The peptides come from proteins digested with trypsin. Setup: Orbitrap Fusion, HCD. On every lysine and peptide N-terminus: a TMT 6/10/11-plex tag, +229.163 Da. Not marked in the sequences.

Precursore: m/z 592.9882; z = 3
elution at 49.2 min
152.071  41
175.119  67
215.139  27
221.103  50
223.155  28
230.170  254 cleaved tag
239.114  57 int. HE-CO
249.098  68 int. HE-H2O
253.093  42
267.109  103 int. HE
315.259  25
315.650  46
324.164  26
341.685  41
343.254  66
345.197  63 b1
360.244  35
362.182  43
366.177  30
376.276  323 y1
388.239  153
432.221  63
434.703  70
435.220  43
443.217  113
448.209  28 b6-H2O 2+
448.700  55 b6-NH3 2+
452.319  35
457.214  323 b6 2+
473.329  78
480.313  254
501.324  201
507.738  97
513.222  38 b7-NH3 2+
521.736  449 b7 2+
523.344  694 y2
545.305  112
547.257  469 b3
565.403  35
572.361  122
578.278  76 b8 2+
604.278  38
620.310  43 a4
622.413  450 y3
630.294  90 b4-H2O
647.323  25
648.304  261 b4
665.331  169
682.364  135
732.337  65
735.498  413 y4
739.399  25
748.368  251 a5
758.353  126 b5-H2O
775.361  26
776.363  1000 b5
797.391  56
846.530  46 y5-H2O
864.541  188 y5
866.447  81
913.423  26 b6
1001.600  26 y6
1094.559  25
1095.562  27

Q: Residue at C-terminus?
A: Lysine [K].

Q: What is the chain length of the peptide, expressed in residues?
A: A total of 11 residues.

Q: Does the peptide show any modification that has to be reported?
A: No, none to report.

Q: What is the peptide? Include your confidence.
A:
1. DSDTQHELVFK - almost certain

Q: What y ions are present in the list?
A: y1, y2, y3, y4, y5 and y6.

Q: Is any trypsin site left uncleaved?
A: None present.

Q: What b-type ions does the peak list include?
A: b1, b3, b4, b5, b6, b7 and b8.